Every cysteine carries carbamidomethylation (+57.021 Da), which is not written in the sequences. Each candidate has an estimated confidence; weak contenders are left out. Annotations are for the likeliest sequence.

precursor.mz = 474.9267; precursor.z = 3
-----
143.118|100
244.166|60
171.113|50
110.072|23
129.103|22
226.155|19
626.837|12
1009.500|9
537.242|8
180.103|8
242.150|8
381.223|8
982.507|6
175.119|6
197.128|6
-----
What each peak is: [(244.17, "y2 +PK"), (381.22, "y3 +H"), (982.51, "y8"), (626.84, "y12++"), (171.11, "b2 +AV"), (242.15, "b3 +A"), (129.10, "y1-H2O"), (226.16, "y2-H2O"), (143.12, "a2"), (110.07, "immonium H")]
First choice: AVAAGAHEVHVHPK, fairly high
Modifications: none | Formula: C63H99N21O17 | Matched intensity: 89% | Neutral mass: 1421.758 Da

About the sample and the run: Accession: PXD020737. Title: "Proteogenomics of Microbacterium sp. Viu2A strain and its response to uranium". Derived from Microbacterium sp. Experimental condition: strain: Viu2A. The digesting enzyme was trypsin. Instrument = Q Exactive HF.